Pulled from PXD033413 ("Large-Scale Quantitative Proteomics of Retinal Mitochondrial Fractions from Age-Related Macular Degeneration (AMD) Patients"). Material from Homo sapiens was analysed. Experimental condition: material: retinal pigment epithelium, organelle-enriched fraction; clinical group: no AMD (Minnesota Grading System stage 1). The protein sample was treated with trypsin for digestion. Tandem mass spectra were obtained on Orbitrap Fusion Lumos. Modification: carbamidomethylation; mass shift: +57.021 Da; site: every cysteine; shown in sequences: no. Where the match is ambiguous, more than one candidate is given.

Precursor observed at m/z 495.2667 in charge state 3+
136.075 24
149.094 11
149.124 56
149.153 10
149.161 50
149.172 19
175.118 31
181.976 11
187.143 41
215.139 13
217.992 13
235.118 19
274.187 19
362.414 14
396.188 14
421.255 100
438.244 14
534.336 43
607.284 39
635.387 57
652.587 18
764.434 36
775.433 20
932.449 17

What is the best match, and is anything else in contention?
ASPHDVLETIFVR
Confidence: very high, 99%

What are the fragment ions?
421.255 [y3], 635.387 [y5], 534.336 [y4], 187.143 [TI-28 internal], 607.284 [b6], 764.434 [y6], 175.118 [y1], 274.187 [y2], 235.118 [PH internal], 932.449 [b9-18], 215.139 [TI internal]

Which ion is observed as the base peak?
m/z 421.255: y3, the last 3 residues (FVR), charge 1+.

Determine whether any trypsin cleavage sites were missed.
No.